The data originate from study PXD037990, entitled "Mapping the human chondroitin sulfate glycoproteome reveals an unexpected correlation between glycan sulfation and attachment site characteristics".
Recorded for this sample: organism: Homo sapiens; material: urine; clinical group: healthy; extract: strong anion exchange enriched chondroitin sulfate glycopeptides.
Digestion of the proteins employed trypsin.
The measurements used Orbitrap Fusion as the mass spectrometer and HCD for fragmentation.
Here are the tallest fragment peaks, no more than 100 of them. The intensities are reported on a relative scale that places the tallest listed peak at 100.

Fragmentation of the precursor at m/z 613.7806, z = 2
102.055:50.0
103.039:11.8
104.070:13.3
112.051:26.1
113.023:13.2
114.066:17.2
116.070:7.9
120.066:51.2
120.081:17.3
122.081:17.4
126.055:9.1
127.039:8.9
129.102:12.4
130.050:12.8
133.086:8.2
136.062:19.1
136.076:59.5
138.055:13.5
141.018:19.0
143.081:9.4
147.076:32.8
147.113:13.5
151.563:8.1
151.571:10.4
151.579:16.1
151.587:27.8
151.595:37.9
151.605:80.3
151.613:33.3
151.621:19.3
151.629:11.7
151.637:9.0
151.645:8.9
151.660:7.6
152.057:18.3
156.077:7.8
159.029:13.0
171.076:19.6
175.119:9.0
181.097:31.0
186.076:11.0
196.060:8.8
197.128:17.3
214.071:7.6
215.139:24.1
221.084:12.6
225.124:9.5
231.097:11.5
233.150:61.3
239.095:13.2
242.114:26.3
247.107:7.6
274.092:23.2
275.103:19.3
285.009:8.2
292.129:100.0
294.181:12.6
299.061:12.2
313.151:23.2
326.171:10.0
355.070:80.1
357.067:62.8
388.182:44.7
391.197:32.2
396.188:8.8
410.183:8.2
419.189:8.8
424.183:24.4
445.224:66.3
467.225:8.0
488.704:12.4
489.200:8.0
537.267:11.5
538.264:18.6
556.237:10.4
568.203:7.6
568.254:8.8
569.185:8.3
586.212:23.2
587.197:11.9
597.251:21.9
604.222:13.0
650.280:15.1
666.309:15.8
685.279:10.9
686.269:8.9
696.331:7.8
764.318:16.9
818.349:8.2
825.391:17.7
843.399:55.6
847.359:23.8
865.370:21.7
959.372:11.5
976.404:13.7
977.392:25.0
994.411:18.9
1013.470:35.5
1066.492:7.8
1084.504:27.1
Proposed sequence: YQVSGDNTELT - 99%
PTMs: none; Calculated monoisotopic mass: 1225.5463 Da; Mass error: +0.3 ppm; Matched intensity: 29%; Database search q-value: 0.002; Neutral mass: 1225.547 Da; Specificity: one end was not made by the enzyme; Order not shown by the fragments: Y1-Q2, S4-D6
Ion assignments: y1 (120.066), y2 (233.150), b2 (292.129), b3 (391.197), b6 (650.280), b7 (764.318), b8 (865.370), b9 (994.411), y1-H2O (102.055), y2-H2O (215.139), y4-H2O (445.224), y8-H2O (818.349), b2-NH3 (275.103), b8-H2O (847.359), b9-H2O (976.404), b9-NH3 (977.392), imm Y (136.076)